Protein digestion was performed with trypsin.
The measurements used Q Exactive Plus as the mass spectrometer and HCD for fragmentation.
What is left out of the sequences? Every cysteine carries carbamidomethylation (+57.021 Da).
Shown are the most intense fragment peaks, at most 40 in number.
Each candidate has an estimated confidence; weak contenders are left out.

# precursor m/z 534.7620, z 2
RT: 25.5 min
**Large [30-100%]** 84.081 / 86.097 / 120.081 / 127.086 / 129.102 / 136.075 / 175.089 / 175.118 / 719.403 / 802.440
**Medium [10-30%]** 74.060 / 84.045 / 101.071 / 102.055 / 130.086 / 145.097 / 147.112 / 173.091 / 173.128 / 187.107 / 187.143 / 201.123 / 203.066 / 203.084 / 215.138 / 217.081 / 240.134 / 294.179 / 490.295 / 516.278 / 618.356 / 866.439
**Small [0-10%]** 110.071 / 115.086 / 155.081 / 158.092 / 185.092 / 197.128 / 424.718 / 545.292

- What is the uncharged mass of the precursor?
  Computed: 1067.509 Da. Method: (m/z − 1.00728) × 2.

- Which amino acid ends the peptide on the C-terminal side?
  That is arginine (R).

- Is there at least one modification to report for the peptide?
  Yes; oxidation on M3.

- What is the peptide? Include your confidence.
  AMM(+15.99)TQTTLR
Match probability: 0.99

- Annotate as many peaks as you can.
  74.060	T immonium
84.045	Q-NH3 immonium
86.097	L/I immonium
101.071	Q immonium
158.092	y1-NH3
175.089	a2
175.118	y1
203.084	b2
424.718	y7-H2O 2+
490.295	y4
618.356	y5
719.403	y6
802.440	y7-CH4SO
866.439	y7

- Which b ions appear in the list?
  b2.

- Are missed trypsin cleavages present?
  None were missed.

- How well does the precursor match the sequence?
  The theoretical value, m/z 534.7625, yields a relative error of -0.8 ppm.